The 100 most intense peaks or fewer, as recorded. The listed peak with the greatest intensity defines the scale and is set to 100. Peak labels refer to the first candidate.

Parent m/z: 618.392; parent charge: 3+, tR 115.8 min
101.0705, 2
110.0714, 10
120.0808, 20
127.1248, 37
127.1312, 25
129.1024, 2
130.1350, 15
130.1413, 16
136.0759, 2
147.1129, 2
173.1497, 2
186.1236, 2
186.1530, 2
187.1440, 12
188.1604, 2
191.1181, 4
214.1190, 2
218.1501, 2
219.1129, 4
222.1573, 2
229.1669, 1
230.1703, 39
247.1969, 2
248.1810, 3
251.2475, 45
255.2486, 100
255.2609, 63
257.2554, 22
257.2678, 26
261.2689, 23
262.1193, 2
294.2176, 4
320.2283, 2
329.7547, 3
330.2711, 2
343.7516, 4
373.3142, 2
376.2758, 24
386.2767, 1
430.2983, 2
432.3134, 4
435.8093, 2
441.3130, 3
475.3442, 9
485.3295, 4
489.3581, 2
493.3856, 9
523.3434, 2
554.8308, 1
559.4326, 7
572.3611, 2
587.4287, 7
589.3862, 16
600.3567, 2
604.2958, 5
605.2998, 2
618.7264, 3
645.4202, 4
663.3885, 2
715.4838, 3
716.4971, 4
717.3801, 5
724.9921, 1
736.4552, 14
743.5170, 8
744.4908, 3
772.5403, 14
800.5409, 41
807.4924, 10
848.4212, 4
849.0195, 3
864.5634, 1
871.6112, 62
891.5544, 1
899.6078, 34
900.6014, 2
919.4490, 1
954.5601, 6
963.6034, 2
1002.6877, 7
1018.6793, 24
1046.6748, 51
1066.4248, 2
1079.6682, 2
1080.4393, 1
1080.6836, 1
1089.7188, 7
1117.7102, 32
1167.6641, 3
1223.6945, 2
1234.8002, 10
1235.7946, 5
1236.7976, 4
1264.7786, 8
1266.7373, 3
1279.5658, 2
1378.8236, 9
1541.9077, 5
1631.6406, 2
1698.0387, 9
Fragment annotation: 376.2758 [y1] | 475.3442 [y2] | 589.3862 [y3] | 736.4552 [y4] | 807.4924 [y5] | 954.5601 [y6] | 1167.6641 [y9] | 1266.7373 [y10] | 587.4287 [b1] | 294.2176 [b1^2] | 343.7516 [b2^2] | 743.5170 [b3] | 800.5409 [b4] | 899.6078 [b5] | 1046.6748 [b6] | 1117.7102 [b7] | 1264.7786 [b8] | 1378.8236 [b9] | 572.3611 [y3-NH3] | 559.4326 [a1] | 772.5403 [a4] | 871.6112 [a5] | 1018.6793 [a6] | 1089.7188 [a7] | 214.1190 [int(VGG)] | 120.0808 [imm. F] | 230.1703 [tag ion] | 127.1248 [reporter ion] | 127.1312 [reporter ion] | 130.1350 [reporter ion] | 130.1413 [reporter ion]
Leading candidate: (+229.16)-K(+229.16)VGGVFAFNVK(+229.16)
Reliability: firm, 99%
Formula: C80[13C]12H148N17[15N]3O19
Theoretical neutral mass: 1852.1543 Da
Matched intensity: 54%
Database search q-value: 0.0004
Source protein: Sterol carrier protein 2 (A0A3Q2CYW3)
Neutral mass: 1852.154 Da
Residues whose order the peaks leave open: none

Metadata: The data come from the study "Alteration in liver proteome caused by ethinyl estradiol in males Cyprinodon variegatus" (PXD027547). Species of origin: Cyprinodon variegatus. Sample details: run type: fraction series; material: liver; sex: male; TMT mix: 5 ethinyl estradiol 100 ng/L pools and 5 solvent control (DMSO) pools; time: 7 days exposure. The protease used was trypsin. Instrument = LTQ Orbitrap Elite.